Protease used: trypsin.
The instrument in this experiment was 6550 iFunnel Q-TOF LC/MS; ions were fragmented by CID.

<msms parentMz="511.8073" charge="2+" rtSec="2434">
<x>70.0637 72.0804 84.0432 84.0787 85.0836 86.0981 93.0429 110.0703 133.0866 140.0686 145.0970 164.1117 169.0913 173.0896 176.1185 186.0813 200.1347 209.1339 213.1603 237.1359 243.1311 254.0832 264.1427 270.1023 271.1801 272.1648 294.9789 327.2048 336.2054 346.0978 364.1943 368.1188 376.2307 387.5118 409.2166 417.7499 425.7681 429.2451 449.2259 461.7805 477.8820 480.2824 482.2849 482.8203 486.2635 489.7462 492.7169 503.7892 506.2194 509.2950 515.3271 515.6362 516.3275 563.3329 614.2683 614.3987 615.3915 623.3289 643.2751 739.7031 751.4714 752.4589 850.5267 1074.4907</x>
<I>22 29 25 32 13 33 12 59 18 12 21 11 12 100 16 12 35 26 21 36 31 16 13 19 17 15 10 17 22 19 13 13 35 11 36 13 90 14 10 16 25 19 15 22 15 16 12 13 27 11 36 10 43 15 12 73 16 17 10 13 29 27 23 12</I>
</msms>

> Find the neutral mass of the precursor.
The m/z less the proton mass (1.00728), all multiplied by 2, is 1021.600 Da.

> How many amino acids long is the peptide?
Number of residues: 9.

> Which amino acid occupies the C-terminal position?
Arginine, symbol R.

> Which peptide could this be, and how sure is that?
TAVHVNLIR 0.95

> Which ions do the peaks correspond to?
72.08 = V immonium | 86.10 = L/I immonium | 110.07 = H immonium | 145.10 = a2 | 173.09 = b2 | 237.14 = internal-VH | 271.18 = y2-NH3 | 272.16 = b3 | 327.20 = internal-VNL | 336.21 = internal-VHV | 376.23 = y6²⁺ | 409.22 = b4 | 425.77 = y7²⁺ | 515.33 = y4 | 614.40 = y5 | 751.47 = y6 | 850.53 = y7

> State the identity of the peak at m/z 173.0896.
Peak m/z 173.0896 -> b2: the first 2 residues (TA), charge 1+.